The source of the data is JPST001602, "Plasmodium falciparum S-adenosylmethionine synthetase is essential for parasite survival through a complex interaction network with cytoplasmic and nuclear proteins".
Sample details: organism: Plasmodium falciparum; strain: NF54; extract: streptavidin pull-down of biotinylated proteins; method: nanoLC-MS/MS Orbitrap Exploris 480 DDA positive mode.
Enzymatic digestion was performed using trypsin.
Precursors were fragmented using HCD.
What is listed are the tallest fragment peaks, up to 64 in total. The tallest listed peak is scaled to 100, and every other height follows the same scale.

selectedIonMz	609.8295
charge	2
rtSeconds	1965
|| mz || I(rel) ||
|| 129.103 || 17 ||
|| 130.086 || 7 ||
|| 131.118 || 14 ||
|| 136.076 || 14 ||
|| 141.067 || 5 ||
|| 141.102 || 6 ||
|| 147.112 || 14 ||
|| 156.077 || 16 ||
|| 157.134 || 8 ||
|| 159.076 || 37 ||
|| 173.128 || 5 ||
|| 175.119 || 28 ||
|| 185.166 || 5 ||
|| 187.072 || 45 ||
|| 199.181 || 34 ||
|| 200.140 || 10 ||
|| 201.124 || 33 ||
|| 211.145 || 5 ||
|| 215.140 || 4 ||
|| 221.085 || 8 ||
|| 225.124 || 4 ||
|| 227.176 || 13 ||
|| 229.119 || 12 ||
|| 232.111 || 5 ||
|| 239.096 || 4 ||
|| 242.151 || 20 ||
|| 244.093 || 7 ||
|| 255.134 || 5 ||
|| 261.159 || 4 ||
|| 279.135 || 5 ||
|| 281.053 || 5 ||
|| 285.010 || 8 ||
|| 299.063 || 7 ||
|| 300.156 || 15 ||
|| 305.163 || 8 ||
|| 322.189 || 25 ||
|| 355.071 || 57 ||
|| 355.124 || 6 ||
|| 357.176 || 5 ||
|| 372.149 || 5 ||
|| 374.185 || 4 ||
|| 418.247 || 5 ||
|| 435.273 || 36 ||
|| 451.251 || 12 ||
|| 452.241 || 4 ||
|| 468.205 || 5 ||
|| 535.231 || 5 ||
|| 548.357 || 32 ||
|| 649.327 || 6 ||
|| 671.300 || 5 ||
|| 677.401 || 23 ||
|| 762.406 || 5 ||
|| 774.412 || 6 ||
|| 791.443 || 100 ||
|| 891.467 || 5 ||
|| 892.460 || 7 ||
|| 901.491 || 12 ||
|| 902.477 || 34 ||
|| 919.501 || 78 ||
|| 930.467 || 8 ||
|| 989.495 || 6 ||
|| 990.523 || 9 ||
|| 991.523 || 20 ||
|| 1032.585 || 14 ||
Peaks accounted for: 175.119 [y1], 322.189 [y2], 435.273 [y3], 548.357 [y4], 677.401 [y5], 791.443 [y6], 919.501 [y7], 1032.585 [y8], 187.072 [b2], 300.156 [b3], 671.300 [b6], 305.163 [y2-NH3], 418.247 [y3-NH3], 774.412 [y6-NH3], 901.491 [y7-H2O], 902.477 [y7-NH3], 451.251 [y7-H2O²⁺], 159.076 [a2], 199.181 [int(IL-CO)], 227.176 [int(IL)], 242.151 [int(LQ)], 244.093 [int(NE)], 261.159 [int(LF)], 357.176 [int(NEI)], 372.149 [int(QNE)]
Interpretation: DALQNEILFR
Conf.: almost certain, 99%
Competing matches: none
Mods: none; Elemental formula: C54H87N15O17; Intensity explained: 62%; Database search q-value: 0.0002; Residues the ladder does not order: D1-A2